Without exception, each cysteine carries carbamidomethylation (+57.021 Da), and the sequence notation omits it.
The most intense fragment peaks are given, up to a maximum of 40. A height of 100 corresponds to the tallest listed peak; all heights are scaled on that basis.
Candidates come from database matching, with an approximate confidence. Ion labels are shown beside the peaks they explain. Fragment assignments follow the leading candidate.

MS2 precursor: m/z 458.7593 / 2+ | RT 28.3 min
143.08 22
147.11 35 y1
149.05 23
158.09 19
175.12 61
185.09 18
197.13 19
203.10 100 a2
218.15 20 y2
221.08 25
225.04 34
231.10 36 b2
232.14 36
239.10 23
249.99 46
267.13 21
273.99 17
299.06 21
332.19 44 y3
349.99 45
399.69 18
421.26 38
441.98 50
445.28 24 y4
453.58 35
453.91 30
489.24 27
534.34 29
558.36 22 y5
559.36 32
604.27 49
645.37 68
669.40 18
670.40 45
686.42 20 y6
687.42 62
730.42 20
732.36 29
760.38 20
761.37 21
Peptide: TEQLINAK (99%)
PTMs: none
Chemical formula: C39H69N11O14
Monoisotopic mass: 915.5025 Da
Error: +1.6 ppm
Intensity explained: 23%
Protein's organism: Chlamydomonas reinhardtii
Observed mass: 915.504 Da
Residues whose order the peaks leave open: T1-E2

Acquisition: The specimen is from Chlamydomonas reinhardtii. Enzyme used for proteolysis: trypsin. Measured on Orbitrap Exploris 480.